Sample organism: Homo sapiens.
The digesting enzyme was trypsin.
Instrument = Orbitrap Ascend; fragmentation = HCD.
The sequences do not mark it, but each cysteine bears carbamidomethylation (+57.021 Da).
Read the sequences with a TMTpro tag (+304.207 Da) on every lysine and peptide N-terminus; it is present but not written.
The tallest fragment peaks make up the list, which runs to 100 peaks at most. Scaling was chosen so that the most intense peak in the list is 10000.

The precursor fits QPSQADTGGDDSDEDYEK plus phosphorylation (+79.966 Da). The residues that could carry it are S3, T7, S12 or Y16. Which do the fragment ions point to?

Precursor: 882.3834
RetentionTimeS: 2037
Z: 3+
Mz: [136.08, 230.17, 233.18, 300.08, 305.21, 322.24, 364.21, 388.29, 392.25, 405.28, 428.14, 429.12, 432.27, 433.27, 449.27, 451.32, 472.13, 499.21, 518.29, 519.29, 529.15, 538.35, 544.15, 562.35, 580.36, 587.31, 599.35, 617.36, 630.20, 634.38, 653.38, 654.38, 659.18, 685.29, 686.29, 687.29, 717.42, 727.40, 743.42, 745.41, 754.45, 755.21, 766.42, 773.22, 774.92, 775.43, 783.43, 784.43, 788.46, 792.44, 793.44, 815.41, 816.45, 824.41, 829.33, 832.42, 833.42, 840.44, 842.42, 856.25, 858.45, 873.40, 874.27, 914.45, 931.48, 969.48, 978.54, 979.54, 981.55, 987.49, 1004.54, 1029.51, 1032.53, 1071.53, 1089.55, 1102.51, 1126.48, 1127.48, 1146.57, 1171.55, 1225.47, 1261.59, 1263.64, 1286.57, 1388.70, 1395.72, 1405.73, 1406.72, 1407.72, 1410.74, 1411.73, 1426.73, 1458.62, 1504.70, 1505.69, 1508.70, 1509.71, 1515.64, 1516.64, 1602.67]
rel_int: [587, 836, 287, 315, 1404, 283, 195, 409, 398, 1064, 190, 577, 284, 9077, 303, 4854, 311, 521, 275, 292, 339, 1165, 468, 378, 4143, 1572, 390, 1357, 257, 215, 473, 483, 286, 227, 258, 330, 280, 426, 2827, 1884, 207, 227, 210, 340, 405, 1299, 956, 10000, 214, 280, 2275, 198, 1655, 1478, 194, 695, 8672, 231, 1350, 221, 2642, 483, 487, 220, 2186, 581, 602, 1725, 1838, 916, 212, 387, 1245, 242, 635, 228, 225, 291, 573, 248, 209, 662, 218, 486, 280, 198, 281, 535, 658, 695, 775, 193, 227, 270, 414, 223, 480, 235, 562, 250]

Answer: S12 (QPSQADTGGDDS(+79.97)DEDYEK). S12 fits y3 at 743.42, y4 at 858.45 and y5 at 987.49; the alternative, Y16, fails to. Localization to S12 is in line with b7 at 1032.53, b8 at 1089.55 and b10 at 1261.59; localization to T7 is not. S12, not S3, is consistent with b4 at 745.41, b5 at 816.45 and b6 at 931.48.

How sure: 0.99
Marked peaks: 433.27 (b1), 451.32 (y1), 580.36 (y2), 743.42 (y3), 858.45 (y4), 931.48 (b6), 745.41 (b4), 816.45 (b5), 305.21 (cleaved tag), 617.36 (b3), 1032.53 (b7), 405.28 (a1), 987.49 (y5), 1261.59 (b10), 1089.55 (b8), 136.08 (imm(Y)), 969.48 (y5-H2O), 1146.57 (b9), 499.21 (int PSQAD), 1286.57 (y8-H3PO4), 727.40 (b4-H2O), 599.35 (b3-H2O), 562.35 (y2-H2O), 717.42 (a4), 1171.55 (y7-H3PO4), 1071.53 (b8-H2O), 1515.64 (y11-H3PO4), 840.44 (y4-H2O), 1102.51 (y6), 1458.62 (y10-H3PO4), 914.45 (b6-NH3), 788.46 (a5), 1004.54 (a7)